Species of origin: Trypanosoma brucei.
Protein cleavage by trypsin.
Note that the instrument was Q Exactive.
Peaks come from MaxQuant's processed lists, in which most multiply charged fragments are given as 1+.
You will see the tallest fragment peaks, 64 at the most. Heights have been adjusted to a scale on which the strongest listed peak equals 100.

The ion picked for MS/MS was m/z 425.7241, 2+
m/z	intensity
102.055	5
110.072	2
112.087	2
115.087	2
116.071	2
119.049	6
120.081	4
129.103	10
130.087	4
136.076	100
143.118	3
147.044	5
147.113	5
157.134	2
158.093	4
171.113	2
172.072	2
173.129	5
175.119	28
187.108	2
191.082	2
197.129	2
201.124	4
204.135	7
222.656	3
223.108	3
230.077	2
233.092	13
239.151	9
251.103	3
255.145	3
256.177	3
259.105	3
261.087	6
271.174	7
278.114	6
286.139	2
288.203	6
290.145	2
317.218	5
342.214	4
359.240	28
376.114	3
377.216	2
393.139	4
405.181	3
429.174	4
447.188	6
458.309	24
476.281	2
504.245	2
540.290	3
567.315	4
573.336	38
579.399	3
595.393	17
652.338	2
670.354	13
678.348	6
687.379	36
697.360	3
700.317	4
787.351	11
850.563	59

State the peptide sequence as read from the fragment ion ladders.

Given a precursor m/z of 425.7241 and a charge of 2+, the neutral mass equals 849.434 Da.

y series from the C-terminal end, starting value H2O + H+ (19.018):
y1 175.119: +156.101 = R
y2 288.203: +113.084 = L/I
y3 359.240: +71.037 = A
y4 458.309: +99.069 = V
y5 573.336: +115.027 = D
y6 687.379: +114.043 = N
Last y -> MH+ (whole peptide): 163.06 = Y

b series, read from the N-terminus, beginning at a proton (1.007):
b2 278.114: +277.107 = a gap that may be N + Y (this step gives no order)
b3 393.139: +115.025 = D

YNDVALR is the matched peptide, and its calculated mass is 849.434 Da. Note that the steps do not separate L from I.

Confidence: very strong
Explained peaks: {"imm R-NH3": 112.087, "imm Y": 136.076, "internal VA-CO": 143.118, "y1-NH3": 158.093, "internal VA": 171.113, "y1": 175.119, "internal ND": 230.077, "b2-NH3": 261.087, "y2-NH3": 271.174, "b2": 278.114, "internal DVA": 286.139, "y2": 288.203, "y3-NH3": 342.214, "y3": 359.240, "b3-NH3": 376.114, "b3": 393.139, "y4": 458.309, "y5": 573.336, "y6-NH3": 670.354, "y6": 687.379}